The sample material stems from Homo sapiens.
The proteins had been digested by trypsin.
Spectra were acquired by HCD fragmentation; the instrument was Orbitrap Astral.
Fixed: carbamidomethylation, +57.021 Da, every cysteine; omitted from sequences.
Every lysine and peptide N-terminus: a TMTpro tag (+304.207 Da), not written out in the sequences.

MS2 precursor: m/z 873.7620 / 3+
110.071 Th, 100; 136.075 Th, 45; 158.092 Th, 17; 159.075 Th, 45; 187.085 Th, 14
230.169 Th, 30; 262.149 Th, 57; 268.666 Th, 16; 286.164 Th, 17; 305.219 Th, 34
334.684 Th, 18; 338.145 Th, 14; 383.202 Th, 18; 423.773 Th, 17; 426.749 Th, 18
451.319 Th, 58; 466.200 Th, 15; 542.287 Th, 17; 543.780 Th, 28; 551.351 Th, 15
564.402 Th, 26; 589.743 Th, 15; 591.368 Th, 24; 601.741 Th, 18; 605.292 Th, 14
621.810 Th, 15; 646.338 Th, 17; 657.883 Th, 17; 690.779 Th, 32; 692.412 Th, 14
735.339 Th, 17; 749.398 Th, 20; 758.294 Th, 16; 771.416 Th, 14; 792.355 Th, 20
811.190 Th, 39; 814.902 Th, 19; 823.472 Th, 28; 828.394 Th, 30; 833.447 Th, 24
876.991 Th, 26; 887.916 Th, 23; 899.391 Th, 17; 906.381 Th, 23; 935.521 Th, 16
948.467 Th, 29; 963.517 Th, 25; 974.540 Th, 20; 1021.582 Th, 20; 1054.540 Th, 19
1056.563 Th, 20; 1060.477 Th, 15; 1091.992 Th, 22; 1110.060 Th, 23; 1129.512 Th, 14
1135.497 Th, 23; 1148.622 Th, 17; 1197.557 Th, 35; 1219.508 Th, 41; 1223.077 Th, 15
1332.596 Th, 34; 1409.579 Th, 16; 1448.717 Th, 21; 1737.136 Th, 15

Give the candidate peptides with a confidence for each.
YAECMEMLHEAQEELK
Match confidence: almost certain
Also possible: none found

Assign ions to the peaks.
110.071,imm H
136.075,imm Y
338.145,internal HEA
451.319,y1
564.402,y2
735.339,b9(2+)
828.394,b4
899.391,b12(2+)
1021.582,y6
1219.508,b7
1332.596,b8

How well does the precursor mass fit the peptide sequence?
The m/z should be 873.7631 in theory, so the error is -1.3 ppm.

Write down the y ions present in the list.
y1, y2 and y6.

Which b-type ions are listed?
b4, b7, b8, b9 and b12.